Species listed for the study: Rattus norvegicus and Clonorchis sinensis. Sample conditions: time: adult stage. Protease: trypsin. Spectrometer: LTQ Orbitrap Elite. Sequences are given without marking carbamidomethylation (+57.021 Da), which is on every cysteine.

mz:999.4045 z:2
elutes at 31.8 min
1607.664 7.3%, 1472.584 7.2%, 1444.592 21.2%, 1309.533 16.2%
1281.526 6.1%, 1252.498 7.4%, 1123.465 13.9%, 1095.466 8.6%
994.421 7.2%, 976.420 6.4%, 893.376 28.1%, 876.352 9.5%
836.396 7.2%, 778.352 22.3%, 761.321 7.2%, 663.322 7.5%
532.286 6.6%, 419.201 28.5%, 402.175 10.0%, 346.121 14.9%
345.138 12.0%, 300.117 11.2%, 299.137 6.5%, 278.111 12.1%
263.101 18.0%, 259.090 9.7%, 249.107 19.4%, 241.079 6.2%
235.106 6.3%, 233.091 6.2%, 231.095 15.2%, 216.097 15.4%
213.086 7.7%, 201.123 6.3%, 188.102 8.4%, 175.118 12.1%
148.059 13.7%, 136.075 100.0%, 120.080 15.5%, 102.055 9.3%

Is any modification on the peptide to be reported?
Nope.

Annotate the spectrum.
136.075 Y immonium, 419.201 b3, 893.376 b7, 778.352 b6, 1444.592 a12, 249.107 y2, 263.101 internal FD, 1309.533 b11, 120.080 F immonium, 216.097 internal NT, 231.095 y2-H2O, 346.121 y3-NH3, 1123.465 b9, 148.059 y1, 278.111 internal YN, 345.138 y3-H2O, 402.175 b3-NH3, 259.090 internal EE, 876.352 b7-NH3, 102.055 E immonium, 1095.466 a9, 188.102 internal NT-CO, 663.322 b5, 1252.498 b10, 761.321 b6-NH3, 994.421 b8, 1472.584 b12, 532.286 b4, 976.420 b8-H2O, 235.106 internal FD-CO, 241.079 internal EE-H2O, 1281.526 a11

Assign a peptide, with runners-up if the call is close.
RFDLMDDTEEGYYNTE (0.99)

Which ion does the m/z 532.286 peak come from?
The annotation at m/z 532.286 is b4, which stands for the first 4 residues (RFDL), charge 1+.

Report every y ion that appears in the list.
y1 and y2.